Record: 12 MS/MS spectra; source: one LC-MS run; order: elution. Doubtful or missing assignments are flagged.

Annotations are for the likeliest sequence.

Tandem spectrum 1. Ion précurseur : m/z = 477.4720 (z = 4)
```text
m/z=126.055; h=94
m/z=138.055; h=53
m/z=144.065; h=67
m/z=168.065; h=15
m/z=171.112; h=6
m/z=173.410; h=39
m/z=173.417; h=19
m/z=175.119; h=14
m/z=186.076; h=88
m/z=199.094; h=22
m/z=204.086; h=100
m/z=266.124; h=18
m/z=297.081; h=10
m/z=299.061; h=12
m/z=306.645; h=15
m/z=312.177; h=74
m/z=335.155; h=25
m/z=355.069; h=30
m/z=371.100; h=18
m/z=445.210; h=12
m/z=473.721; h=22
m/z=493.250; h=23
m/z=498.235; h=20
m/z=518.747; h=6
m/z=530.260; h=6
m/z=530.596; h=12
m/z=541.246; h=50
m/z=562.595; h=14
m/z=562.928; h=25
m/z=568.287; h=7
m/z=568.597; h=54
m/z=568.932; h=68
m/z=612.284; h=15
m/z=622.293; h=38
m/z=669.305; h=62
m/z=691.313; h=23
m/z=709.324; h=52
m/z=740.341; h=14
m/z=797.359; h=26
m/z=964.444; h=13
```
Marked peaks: 204.086 -> HexNAc, 186.076 -> HexNAc-H2O, 312.177 -> y2, 568.932 -> Y0³⁺+i, 144.065 -> HexNAc fragment, 669.305 -> y7, 568.597 -> Y0³⁺, 138.055 -> HexNAc fragment, 709.324 -> b6, 541.246 -> y5, 622.293 -> b5, 797.359 -> y9, 335.155 -> y7²⁺, 493.250 -> b4, 691.313 -> b6-H2O, 473.721 -> b9-H2O²⁺, 498.235 -> y11²⁺, 266.124 -> b2, 306.645 -> y6²⁺, 612.284 -> y6, 168.065 -> HexNAc-2H2O, 740.341 -> y8, 175.119 -> y1, 964.444 -> b9, 445.210 -> b8-H2O²⁺
Assignment: HQQVESPTGAGAGGDHR, carrying O-linked sugar of composition HexNAc1 (+203.079 Da) at an undetermined site
ID confidence: 0.90

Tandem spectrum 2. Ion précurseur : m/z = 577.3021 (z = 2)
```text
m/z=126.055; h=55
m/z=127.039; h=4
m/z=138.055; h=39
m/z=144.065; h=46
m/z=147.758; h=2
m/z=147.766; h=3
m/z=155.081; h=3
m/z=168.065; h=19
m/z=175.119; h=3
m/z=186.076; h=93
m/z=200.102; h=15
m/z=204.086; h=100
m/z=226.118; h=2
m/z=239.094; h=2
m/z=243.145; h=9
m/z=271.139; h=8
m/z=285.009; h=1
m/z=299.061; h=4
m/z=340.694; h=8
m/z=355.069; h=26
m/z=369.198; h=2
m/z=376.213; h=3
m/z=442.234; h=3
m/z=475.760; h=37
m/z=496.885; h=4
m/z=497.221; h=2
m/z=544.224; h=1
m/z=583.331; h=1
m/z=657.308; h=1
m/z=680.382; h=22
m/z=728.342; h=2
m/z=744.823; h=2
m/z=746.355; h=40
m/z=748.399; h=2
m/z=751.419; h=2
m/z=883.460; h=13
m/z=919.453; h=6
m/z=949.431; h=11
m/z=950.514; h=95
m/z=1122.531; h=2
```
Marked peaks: 204.086 -> HexNAc, 950.514 -> Y0, 186.076 -> HexNAc-H2O, 144.065 -> HexNAc fragment, 138.055 -> HexNAc fragment, 475.760 -> Y0²⁺, 680.382 -> y6, 168.065 -> HexNAc-2H2O, 200.102 -> b3, 243.145 -> a4, 340.694 -> y6²⁺, 271.139 -> b4, 175.119 -> y1, 376.213 -> y7²⁺, 751.419 -> y7, 369.198 -> y3, 583.331 -> y5
Assignment: AGAAPT[Glycan:O-HexNAc1]LGHR
ID confidence: 0.90

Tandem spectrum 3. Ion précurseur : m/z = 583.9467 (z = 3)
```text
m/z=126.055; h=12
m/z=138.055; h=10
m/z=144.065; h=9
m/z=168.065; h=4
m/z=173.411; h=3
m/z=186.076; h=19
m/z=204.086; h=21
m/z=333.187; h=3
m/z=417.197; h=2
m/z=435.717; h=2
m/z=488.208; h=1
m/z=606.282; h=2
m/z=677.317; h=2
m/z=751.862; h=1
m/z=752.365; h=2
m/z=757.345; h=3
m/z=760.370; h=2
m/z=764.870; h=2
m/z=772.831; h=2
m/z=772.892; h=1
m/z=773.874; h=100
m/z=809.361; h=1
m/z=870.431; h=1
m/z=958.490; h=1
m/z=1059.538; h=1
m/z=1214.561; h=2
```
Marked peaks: 773.874 -> Y0²⁺, 204.086 -> HexNAc, 186.076 -> HexNAc-H2O, 138.055 -> HexNAc fragment, 144.065 -> HexNAc fragment, 168.065 -> HexNAc-2H2O, 333.187 -> y3, 757.345 -> b7, 606.282 -> y6, 1214.561 -> b12, 677.317 -> y7, 435.717 -> b8²⁺, 870.431 -> b8, 958.490 -> y10, 1059.538 -> y11, 488.208 -> b4
Assignment: SRDETPALAGTDASR with O-linked sugar of composition HexNAc1 (+203.079 Da); the site is not settled
ID confidence: 0.90

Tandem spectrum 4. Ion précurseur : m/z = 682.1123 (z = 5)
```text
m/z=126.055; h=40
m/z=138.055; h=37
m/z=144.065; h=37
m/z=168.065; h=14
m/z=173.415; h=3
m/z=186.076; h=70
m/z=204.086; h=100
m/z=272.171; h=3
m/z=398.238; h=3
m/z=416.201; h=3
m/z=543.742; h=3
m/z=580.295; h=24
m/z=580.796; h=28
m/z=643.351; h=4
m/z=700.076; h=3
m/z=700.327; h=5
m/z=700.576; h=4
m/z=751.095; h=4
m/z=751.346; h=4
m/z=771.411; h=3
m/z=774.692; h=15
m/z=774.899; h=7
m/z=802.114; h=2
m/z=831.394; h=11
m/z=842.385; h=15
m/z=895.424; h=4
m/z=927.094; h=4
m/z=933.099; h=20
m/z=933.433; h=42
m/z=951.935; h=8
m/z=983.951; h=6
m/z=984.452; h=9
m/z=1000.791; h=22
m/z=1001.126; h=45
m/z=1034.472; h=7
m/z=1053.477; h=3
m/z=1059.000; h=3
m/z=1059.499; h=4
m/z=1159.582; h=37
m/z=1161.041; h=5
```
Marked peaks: -
Assignment: not identified

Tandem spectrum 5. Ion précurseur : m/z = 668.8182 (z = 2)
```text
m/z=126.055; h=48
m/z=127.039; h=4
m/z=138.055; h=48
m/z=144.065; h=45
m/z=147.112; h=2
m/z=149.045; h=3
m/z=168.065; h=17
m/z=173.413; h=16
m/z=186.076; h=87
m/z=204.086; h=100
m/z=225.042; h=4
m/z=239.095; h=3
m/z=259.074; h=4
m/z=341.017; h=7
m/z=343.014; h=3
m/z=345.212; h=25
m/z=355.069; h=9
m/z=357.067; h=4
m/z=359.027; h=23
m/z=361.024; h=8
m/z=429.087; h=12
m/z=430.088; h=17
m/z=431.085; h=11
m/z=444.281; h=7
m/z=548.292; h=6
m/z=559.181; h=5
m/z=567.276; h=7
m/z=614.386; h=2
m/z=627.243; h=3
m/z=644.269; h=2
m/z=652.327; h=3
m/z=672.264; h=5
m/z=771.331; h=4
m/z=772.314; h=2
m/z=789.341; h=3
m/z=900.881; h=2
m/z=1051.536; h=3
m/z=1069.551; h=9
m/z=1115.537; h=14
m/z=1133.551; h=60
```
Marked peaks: 204.086 -> HexNAc, 186.076 -> HexNAc-H2O, 1133.551 -> Y0, 138.055 -> HexNAc fragment, 144.065 -> HexNAc fragment, 345.212 -> y3, 168.065 -> HexNAc-2H2O, 567.276 -> Y0²⁺, 444.281 -> y4, 672.264 -> b6-H2O, 559.181 -> b5-H2O, 259.074 -> b2-H2O, 771.331 -> b7-H2O, 789.341 -> b7, 772.314 -> b7-NH3, 147.112 -> y1, 614.386 -> y6
Assignment: EM[Oxidation]ENGIVPT[Glycan:O-HexNAc1]K
ID confidence: 0.90

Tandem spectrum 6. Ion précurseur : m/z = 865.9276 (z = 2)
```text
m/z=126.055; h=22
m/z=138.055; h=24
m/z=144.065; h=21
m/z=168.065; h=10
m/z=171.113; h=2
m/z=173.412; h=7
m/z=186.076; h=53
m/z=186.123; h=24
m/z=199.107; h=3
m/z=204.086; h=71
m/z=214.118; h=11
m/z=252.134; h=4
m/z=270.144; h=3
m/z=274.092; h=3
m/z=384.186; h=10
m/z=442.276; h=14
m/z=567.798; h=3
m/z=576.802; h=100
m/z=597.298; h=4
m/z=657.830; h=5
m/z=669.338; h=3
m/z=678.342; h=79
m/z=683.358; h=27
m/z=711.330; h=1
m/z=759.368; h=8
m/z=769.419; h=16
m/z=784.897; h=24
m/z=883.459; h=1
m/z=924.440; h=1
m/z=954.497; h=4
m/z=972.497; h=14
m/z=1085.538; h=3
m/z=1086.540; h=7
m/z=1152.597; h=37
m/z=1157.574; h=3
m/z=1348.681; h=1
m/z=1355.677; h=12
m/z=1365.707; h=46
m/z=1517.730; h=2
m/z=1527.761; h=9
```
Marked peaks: 576.802 -> y11²⁺, 204.086 -> HexNAc, 186.076 -> HexNAc-H2O, 1365.707 -> Y0, 1152.597 -> y11, 683.358 -> Y0²⁺, 138.055 -> HexNAc fragment, 784.897 -> Y1²⁺, 186.123 -> a2, 144.065 -> HexNAc fragment, 769.419 -> y7, 442.276 -> y4, 214.118 -> b2, 168.065 -> HexNAc-2H2O, 384.186 -> int. PTAN, 597.298 -> b6, 252.134 -> int. PTA-H2O, 954.497 -> y9, 199.107 -> int. PT, 567.798 -> y11-H2O²⁺, 270.144 -> int. PTA, 171.113 -> int. GI, 883.459 -> y8, 924.440 -> b9
Assignment: NVPTANPTEPGIR with O-linked sugar of composition HexNAc1Hex1 (+365.132 Da); the site is not settled
ID confidence: 0.90

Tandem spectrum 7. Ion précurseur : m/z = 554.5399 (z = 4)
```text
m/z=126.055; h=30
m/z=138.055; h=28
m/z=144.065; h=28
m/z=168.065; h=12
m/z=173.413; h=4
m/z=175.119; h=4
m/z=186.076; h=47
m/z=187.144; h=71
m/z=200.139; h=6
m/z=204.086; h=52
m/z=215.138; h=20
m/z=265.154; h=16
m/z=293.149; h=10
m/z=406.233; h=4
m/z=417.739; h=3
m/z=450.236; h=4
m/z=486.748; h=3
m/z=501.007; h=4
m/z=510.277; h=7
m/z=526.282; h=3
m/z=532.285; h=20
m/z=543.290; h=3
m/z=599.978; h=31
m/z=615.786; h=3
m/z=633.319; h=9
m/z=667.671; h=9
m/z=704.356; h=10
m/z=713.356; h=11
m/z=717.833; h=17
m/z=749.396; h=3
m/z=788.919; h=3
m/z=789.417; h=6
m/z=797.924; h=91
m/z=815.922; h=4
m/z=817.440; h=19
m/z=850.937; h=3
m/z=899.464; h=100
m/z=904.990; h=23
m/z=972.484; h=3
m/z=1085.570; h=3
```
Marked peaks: -
Assignment: no confident match

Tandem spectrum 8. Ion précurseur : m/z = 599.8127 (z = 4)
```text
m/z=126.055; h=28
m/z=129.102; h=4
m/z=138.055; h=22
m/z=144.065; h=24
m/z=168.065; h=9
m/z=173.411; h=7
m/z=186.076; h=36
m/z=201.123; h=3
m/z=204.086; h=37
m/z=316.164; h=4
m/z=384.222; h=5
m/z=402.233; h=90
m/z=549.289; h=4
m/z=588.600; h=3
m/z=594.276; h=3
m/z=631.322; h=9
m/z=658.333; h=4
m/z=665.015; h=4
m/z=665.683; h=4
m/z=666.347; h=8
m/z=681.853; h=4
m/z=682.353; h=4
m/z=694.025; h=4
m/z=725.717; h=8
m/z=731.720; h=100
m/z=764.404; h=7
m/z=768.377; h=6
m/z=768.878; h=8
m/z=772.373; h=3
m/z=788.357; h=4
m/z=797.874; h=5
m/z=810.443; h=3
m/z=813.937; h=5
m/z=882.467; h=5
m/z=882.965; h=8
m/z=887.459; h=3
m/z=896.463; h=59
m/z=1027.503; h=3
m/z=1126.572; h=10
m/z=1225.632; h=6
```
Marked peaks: 731.720 -> Y0³⁺, 402.233 -> y4, 896.463 -> b16²⁺, 204.086 -> HexNAc, 186.076 -> HexNAc-H2O, 144.065 -> HexNAc fragment, 138.055 -> HexNAc fragment, 168.065 -> HexNAc-2H2O, 882.965 -> y16²⁺+i, 764.404 -> y14²⁺, 813.937 -> y15²⁺, 882.467 -> y16²⁺, 384.222 -> y4-H2O, 129.102 -> y1-H2O, 665.015 -> y18³⁺, 694.025 -> y19³⁺, 810.443 -> b14²⁺, 887.459 -> b16-H2O²⁺, 201.123 -> b2
Assignment: LSTQHVVLLREDEVGDPGTK and O-linked sugar of composition HexNAc1 (+203.079 Da), position not fixed by the fragments
ID confidence: 0.90

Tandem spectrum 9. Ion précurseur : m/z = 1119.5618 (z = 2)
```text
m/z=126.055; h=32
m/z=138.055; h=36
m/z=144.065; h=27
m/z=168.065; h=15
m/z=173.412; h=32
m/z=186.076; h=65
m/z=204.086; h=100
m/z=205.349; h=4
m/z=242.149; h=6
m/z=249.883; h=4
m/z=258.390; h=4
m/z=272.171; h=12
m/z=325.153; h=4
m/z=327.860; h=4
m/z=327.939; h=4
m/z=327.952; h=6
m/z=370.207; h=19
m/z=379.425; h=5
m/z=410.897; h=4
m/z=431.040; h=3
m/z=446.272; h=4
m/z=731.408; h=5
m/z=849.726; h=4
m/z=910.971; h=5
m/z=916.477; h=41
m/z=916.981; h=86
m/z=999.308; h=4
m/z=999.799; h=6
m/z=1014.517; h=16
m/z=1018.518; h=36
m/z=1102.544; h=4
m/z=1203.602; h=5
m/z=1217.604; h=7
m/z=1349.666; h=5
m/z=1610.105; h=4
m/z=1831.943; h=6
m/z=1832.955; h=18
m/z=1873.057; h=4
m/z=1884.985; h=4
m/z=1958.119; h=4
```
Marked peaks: -
Assignment: no peptide assigned

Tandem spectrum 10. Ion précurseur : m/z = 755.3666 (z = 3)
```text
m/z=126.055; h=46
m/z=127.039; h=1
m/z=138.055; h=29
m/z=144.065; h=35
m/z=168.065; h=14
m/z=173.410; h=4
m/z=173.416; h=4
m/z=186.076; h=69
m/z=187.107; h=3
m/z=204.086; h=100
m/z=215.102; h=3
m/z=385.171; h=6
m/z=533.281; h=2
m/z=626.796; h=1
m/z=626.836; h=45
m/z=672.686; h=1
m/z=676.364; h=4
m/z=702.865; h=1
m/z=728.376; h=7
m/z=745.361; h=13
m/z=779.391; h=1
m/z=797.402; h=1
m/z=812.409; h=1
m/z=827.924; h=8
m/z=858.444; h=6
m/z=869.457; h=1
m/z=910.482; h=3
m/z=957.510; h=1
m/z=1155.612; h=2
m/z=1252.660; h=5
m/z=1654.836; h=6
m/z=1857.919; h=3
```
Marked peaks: 204.086 -> HexNAc, 186.076 -> HexNAc-H2O, 626.836 -> y11²⁺, 144.065 -> HexNAc fragment, 138.055 -> HexNAc fragment, 168.065 -> HexNAc-2H2O, 745.361 -> y6, 827.924 -> Y0²⁺, 1654.836 -> Y0, 858.444 -> y7, 385.171 -> b4-H2O, 1252.660 -> y11, 187.107 -> a2, 215.102 -> b2, 910.482 -> b9, 1857.919 -> Y1, 1155.612 -> y10, 533.281 -> y4, 797.402 -> b8, 779.391 -> b8-H2O, 957.510 -> y8
Assignment: DVSTPPTVLPDNFPR plus O-linked sugar of composition HexNAc3 (+609.238 Da), site not determined
ID confidence: 0.90

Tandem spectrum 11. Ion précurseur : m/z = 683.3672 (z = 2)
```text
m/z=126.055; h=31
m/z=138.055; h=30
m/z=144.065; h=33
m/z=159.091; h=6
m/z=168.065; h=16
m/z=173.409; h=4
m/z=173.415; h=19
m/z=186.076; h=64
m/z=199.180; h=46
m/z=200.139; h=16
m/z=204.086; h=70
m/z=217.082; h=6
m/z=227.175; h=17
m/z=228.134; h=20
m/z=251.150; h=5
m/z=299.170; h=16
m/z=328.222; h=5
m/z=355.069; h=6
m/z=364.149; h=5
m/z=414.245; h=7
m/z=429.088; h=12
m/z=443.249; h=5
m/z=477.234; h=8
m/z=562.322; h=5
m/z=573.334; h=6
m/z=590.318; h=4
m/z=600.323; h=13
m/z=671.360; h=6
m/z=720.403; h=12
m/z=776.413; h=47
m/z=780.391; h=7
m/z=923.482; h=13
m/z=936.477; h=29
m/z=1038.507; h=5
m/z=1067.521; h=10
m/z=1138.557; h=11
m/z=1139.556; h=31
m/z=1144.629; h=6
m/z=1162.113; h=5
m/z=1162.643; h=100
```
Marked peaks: 1162.643 -> Y0, 204.086 -> HexNAc, 186.076 -> HexNAc-H2O, 199.180 -> a2, 144.065 -> HexNAc fragment, 138.055 -> HexNAc fragment, 936.477 -> y8, 227.175 -> b2, 168.065 -> HexNAc-2H2O, 720.403 -> y6, 477.234 -> int. ITDF, 573.334 -> y5, 217.082 -> int. TD, 443.249 -> b4, 328.222 -> b3, 364.149 -> int. TDF, 562.322 -> a5, 590.318 -> b5
Assignment: IITDFPSLTR, carrying O-linked sugar of composition HexNAc1 (+203.079 Da) at an undetermined site
ID confidence: 0.90

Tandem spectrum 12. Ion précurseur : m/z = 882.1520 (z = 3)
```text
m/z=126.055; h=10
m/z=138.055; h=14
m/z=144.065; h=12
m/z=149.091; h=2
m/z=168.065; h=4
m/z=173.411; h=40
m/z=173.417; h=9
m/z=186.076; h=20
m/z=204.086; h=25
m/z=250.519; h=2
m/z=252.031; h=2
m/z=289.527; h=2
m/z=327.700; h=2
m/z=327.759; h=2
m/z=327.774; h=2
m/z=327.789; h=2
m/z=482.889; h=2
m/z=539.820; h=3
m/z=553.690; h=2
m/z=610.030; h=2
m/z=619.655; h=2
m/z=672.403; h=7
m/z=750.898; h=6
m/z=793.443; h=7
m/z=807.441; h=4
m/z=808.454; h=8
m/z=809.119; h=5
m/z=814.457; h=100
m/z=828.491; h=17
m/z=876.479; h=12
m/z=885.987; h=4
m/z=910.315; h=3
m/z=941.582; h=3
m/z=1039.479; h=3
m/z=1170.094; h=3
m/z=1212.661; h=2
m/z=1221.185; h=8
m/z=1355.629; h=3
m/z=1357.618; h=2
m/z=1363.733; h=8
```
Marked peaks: -
Assignment: unassigned

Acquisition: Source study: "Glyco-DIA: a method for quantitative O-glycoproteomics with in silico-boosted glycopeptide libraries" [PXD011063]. The biological source of the sample is Homo sapiens. The sample: material: cells; extract: tryptic digest, VVA lectin enrichment (Tn glycopeptides). The digesting enzyme was trypsin. Instrument: Orbitrap Fusion (fragmentation by HCD).